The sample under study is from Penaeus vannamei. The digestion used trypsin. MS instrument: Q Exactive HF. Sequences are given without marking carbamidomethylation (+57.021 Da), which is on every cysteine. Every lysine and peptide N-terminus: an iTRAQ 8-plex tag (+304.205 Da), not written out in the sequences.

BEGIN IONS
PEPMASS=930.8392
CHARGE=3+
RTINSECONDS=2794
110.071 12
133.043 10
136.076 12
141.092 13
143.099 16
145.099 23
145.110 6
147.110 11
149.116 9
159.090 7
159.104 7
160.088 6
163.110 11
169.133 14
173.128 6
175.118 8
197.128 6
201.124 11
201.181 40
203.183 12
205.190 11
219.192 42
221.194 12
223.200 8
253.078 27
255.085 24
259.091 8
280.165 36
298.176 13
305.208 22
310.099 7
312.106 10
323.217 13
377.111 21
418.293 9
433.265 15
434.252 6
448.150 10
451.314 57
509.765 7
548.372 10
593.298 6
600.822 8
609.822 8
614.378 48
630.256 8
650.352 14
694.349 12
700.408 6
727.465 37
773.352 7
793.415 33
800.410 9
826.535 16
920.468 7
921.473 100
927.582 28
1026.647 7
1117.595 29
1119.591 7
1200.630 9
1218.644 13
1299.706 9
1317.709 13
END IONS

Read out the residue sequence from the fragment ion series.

Taking the precursor at m/z 930.8392 with its charge of 3+, we get a neutral mass of 2789.496 Da.

From a start of water plus a proton (19.018), the y ions read from the C-terminal end:
y1 451.314: +432.296 = K(+304.21)
y2 614.378: +163.064 = Y
y3 727.465: +113.087 = L/I
y4 826.535: +99.070 = V
y5 927.582: +101.047 = T
y6 1026.647: +99.065 = V
Spacing between the final y ion and MH+: 1763.86 = a gap, left open

b fragments, read from the N-terminus, starting with one proton (1.007):
b1 433.265: +432.258 = Q with the terminal +304.21
b2 593.298: +160.033 = C(+57.02)
b3 694.349: +101.051 = T
b4 793.415: +99.066 = V
b5 921.473: +128.058 = Q
b7 1117.595: +196.122 = possibly P + V (order not shown)
b8 1218.644: +101.049 = T
b9 1317.709: +99.065 = V

b 1317.709 plus y 1026.647 differs from the neutral mass plus two protons by 447.15 = a gap, left open

Reading, N- to C-terminus: QCTVQ[gap 196.122]TV[gap 447.15]VTVLYK (unresolved stretches are given as masses). Leu and Ile weigh the same, so both are written L.

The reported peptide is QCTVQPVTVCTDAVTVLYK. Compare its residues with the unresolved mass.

196.122 Da is PV, whose residues add up to 196.121.
447.15 Da is C[Carbamidomethyl]TDA, whose residues add up to 447.142.
Total: 2789.492 Da calculated, 2789.496 Da from the precursor.

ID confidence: 0.99
Peak annotations:
immonium C(cam): 133.043
immonium Y: 136.076
PV-CO internal: 169.133
TV-CO internal: 173.128
PV internal: 197.128
TV internal: 201.124
PVT-H2O internal: 280.165
PVT internal: 298.176
CTD internal: 377.111
b1: 433.265
CTDA internal: 448.150
y1: 451.314
b2: 593.298
y2: 614.378
b3: 694.349
y3: 727.465
b4: 793.415
y4: 826.535
b5: 921.473
y5: 927.582
y6: 1026.647
b7: 1117.595
b8-H2O: 1200.630
b8: 1218.644
b9-H2O: 1299.706
b9: 1317.709